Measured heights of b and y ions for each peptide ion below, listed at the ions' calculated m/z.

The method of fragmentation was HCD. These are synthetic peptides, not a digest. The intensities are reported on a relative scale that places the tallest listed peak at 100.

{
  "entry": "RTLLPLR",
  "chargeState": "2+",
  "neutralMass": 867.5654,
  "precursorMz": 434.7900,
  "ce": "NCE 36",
  "mz": [175.119, 242.666, 249.674, 258.156, 288.203, 291.192, 371.240, 385.256, 484.324, 498.340, 581.377, 611.424, 694.461, 712.472],
  "intensity": [100.0, 1.4, 0.5, 2.6, 1.9, 2.0, 19.4, 24.2, 84.2, 14.9, 6.2, 26.6, 20.1, 38.8],
  "ann": ["y1", "b4++", "y4++", "b2", "y2", "b5++", "b3", "y3", "b4", "y4", "b5", "y5", "b6", "y6"]
}

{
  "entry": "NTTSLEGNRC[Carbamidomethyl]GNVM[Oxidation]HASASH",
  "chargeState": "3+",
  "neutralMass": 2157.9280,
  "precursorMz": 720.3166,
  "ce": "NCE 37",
  "mz": [156.077, 216.098, 243.109, 305.141, 314.146, 401.178, 472.215, 609.274, 756.309, 757.323, 821.844, 921.902, 972.426],
  "intensity": [100.0, 62.3, 44.5, 5.5, 16.7, 45.4, 33.1, 22.5, 14.8, 18.0, 6.3, 5.0, 13.2],
  "ann": ["y1", "b2", "y2", "y6++", "y3", "y4", "y5", "y6", "y7", "y14++", "y15++", "y17++", "y18++"]
}

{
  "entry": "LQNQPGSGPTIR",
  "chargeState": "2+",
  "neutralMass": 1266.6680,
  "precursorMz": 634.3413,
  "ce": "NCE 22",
  "mz": [175.119, 242.150, 288.203, 356.193, 392.719, 456.749, 484.251, 486.303, 513.770, 543.325, 577.799, 581.304, 630.357, 638.326, 687.378, 725.358, 782.379, 784.431, 912.490, 1026.533, 1093.564],
  "intensity": [4.3, 33.5, 1.2, 9.1, 1.6, 0.4, 35.1, 3.0, 9.3, 6.1, 5.0, 1.1, 2.0, 1.0, 4.4, 2.9, 1.3, 100.0, 7.7, 31.2, 1.4],
  "ann": ["y1", "b2", "y2", "b3", "y8++", "y9++", "b4", "y4", "y10++", "y5", "y11++", "b5", "y6", "b6", "y7", "b7", "b8", "y8", "y9", "y10", "b11"]
}

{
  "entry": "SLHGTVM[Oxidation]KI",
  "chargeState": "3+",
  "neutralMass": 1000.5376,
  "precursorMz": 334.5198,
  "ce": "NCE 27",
  "mz": [132.102, 260.197, 338.182, 395.204, 401.218, 407.232, 496.251, 664.370],
  "intensity": [26.9, 49.6, 23.5, 32.8, 59.0, 100.0, 49.5, 31.6],
  "ann": ["y1", "y2", "b3", "b4", "y7++", "y3", "b5", "y6"]
}

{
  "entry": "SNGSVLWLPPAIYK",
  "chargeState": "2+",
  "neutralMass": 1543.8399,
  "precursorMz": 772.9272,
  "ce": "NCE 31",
  "mz": [147.113, 202.082, 259.104, 310.176, 346.136, 423.260, 445.204, 494.287, 494.297, 558.288, 591.350, 688.403, 729.411, 744.367, 801.487, 857.452, 987.566, 1100.650, 1199.719, 1286.751, 1343.772],
  "intensity": [2.1, 4.5, 5.4, 4.5, 3.6, 2.2, 2.5, 1.7, 1.7, 2.8, 5.6, 100.0, 0.3, 2.4, 23.9, 2.9, 20.4, 16.0, 3.0, 0.7, 1.0],
  "ann": ["y1", "b2", "b3", "y2", "b4", "y3", "b5", "y8++", "y4", "b6", "y5", "y6", "y13++", "b7", "y7", "b8", "y8", "y9", "y10", "y11", "y12"]
}

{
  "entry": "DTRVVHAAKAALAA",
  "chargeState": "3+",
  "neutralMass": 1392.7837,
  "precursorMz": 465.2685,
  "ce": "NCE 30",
  "mz": [161.092, 217.082, 354.693, 373.183, 390.212, 412.243, 425.730, 472.251, 489.778, 525.296, 544.345, 560.815, 571.320, 615.382, 617.357, 652.875, 686.420, 708.379, 779.416, 850.453],
  "intensity": [71.9, 3.0, 55.1, 4.1, 26.3, 29.9, 11.1, 11.3, 14.2, 43.1, 4.9, 100.0, 52.2, 14.4, 58.8, 21.2, 17.6, 17.9, 9.6, 16.6],
  "ann": ["y2", "b2", "b6++", "b3", "b7++", "y9++", "b8++", "b4", "b9++", "b10++", "y6", "b11++", "b5", "y7", "b12++", "b13++", "y8", "b6", "b7", "b8"]
}

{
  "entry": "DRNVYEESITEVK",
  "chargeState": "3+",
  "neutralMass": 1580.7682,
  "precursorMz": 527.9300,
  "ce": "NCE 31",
  "mz": [147.113, 243.127, 246.181, 272.135, 295.181, 324.659, 338.697, 375.224, 386.178, 389.180, 476.271, 485.247, 497.217, 589.356, 604.283, 648.310, 676.388, 777.353, 805.430, 906.395, 934.473, 993.427, 1097.536],
  "intensity": [28.6, 1.7, 21.2, 2.0, 2.7, 1.5, 1.9, 8.1, 16.0, 2.1, 52.1, 100.0, 3.1, 20.6, 2.0, 48.2, 42.0, 34.8, 28.3, 12.4, 18.6, 5.5, 1.6],
  "ann": ["y1", "b4++", "y2", "b2", "y5++", "b5++", "y6++", "y3", "b3", "b6++", "y4", "b4", "b8++", "y5", "b10++", "b5", "y6", "b6", "y7", "b7", "y8", "b8", "y9"]
}

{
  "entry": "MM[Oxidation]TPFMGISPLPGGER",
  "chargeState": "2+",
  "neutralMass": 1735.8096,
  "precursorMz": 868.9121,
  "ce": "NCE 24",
  "mz": [175.119, 279.083, 304.162, 361.183, 380.131, 418.204, 477.184, 515.257, 624.252, 628.341, 630.824, 679.350, 725.394, 729.874, 755.292, 803.392, 812.314, 812.426, 925.398, 925.510, 982.532, 1012.430, 1109.483, 1113.572, 1222.567, 1260.641, 1357.693, 1376.641, 1458.741],
  "intensity": [5.4, 43.4, 1.4, 1.6, 50.5, 4.1, 1.2, 80.8, 7.8, 3.7, 1.3, 51.1, 55.7, 54.2, 11.8, 4.3, 4.0, 95.6, 23.8, 15.4, 80.9, 10.9, 1.5, 28.2, 22.4, 9.1, 100.0, 1.3, 30.1],
  "ann": ["y1", "b2", "y2", "y3", "b3", "y4", "b4", "y5", "b5", "y6", "y12++", "y13++", "y7", "y14++", "b6", "y15++", "b7", "y8", "b8", "y9", "y10", "b9", "b10", "y11", "b11", "y12", "y13", "b13", "y14"]
}

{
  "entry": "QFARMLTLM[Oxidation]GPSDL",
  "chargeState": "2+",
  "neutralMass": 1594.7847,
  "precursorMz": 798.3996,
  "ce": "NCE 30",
  "mz": [132.102, 247.129, 276.134, 334.161, 347.171, 431.214, 481.268, 488.235, 503.272, 583.296, 634.313, 635.271, 732.852, 747.397, 848.445, 961.529, 1108.564, 1165.586, 1320.665],
  "intensity": [7.9, 13.9, 9.3, 9.1, 3.5, 90.6, 3.7, 100.0, 9.4, 4.5, 6.0, 18.2, 4.9, 25.4, 24.2, 37.2, 84.4, 42.2, 6.3],
  "ann": ["y1", "y2", "b2", "y3", "b3", "y4", "b8++", "y5", "b4", "b10++", "b5", "y6", "b13++", "b6", "b7", "b8", "b9", "b10", "y12"]
}

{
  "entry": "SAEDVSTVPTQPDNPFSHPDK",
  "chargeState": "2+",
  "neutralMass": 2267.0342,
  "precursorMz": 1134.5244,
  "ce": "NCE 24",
  "mz": [159.076, 288.119, 359.193, 403.146, 496.251, 502.214, 583.283, 589.246, 690.294, 740.347, 789.362, 789.881, 827.405, 840.405, 883.921, 886.415, 933.455, 941.448, 990.969, 1055.490, 1056.474, 1061.472, 1091.008, 1115.521, 1153.527, 1281.586, 1327.601, 1382.634, 1441.644, 1479.686, 1578.755, 1679.802, 1766.834, 1909.856],
  "intensity": [0.4, 1.1, 8.9, 4.8, 1.9, 11.5, 1.9, 3.5, 6.9, 5.9, 15.6, 2.7, 4.2, 1.2, 6.3, 0.5, 5.2, 6.4, 2.7, 2.0, 0.6, 0.6, 0.5, 2.1, 23.9, 1.9, 1.3, 1.8, 0.7, 100.0, 6.3, 3.1, 4.0, 1.6],
  "ann": ["b2", "b3", "y3", "b4", "y4", "b5", "y5", "b6", "b7", "y13++", "b8", "y14++", "y7", "y15++", "y16++", "b9", "y17++", "y8", "y18++", "y19++", "y9", "b20++", "y20++", "b11", "y10", "y11", "b13", "y12", "b14", "y13", "y14", "y15", "y16", "b18"]
}

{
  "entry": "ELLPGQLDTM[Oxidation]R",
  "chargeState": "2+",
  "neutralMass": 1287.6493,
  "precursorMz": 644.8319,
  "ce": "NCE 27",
  "mz": [175.119, 243.134, 356.218, 423.202, 467.227, 523.769, 538.229, 638.351, 651.313, 779.372, 836.393, 933.446, 1046.530],
  "intensity": [1.4, 36.8, 4.7, 4.7, 100.0, 21.7, 5.4, 0.6, 6.7, 2.7, 8.0, 61.7, 3.4],
  "ann": ["y1", "b2", "b3", "y3", "y8++", "y9++", "y4", "b6", "y5", "y6", "y7", "y8", "y9"]
}

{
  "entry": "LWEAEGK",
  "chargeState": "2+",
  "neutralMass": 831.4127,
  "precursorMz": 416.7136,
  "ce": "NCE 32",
  "mz": [147.113, 204.134, 300.171, 333.177, 360.172, 404.214, 429.213, 533.257, 719.336],
  "intensity": [21.4, 50.3, 24.4, 20.0, 4.7, 44.4, 2.0, 100.0, 60.5],
  "ann": ["y1", "y2", "b2", "y3", "y6++", "y4", "b3", "y5", "y6"]
}

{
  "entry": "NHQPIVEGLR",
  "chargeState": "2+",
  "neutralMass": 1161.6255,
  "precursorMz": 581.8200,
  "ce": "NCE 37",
  "mz": [175.119, 252.109, 288.203, 345.224, 380.168, 392.240, 474.267, 524.799, 573.336, 590.305, 686.420, 689.373, 783.472, 818.416, 911.531, 1048.590],
  "intensity": [9.4, 87.7, 0.6, 15.5, 17.3, 0.6, 4.5, 1.2, 5.7, 0.4, 3.9, 0.2, 100.0, 0.2, 19.3, 0.1],
  "ann": ["y1", "b2", "y2", "y3", "b3", "y7++", "y4", "y9++", "y5", "b5", "y6", "b6", "y7", "b7", "y8", "y9"]
}

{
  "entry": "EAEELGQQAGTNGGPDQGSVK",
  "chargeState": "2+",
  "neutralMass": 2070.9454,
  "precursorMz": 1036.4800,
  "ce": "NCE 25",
  "mz": [147.113, 201.087, 246.181, 330.130, 333.213, 390.235, 459.172, 518.293, 572.256, 629.278, 633.320, 658.315, 722.345, 730.373, 750.856, 757.336, 787.394, 807.398, 844.416, 871.919, 885.395, 936.440, 956.432, 958.459, 971.959, 1013.453, 1059.506, 1114.501, 1116.528, 1187.565, 1228.544, 1285.566, 1315.624, 1342.587, 1443.682, 1500.704, 1554.667, 1613.788, 1682.725, 1739.747, 1742.830, 1925.847],
  "intensity": [13.5, 5.5, 9.7, 11.0, 9.9, 35.0, 23.9, 19.3, 30.0, 12.2, 2.4, 1.7, 4.5, 29.1, 11.7, 23.6, 22.3, 30.4, 49.3, 17.0, 33.6, 12.9, 42.2, 37.9, 2.2, 7.2, 20.9, 10.2, 100.0, 78.2, 9.7, 5.6, 41.1, 4.7, 12.2, 57.6, 2.9, 9.4, 4.6, 0.7, 1.9, 1.8],
  "ann": ["y1", "b2", "y2", "b3", "y3", "y4", "b4", "y5", "b5", "b6", "y6", "y14++", "y15++", "y7", "y16++", "b7", "y8", "y17++", "y9", "y18++", "b8", "y19++", "b9", "y10", "y20++", "b10", "y11", "b11", "y12", "y13", "b12", "b13", "y14", "b14", "y15", "y16", "b16", "y17", "b17", "b18", "y18", "b20"]
}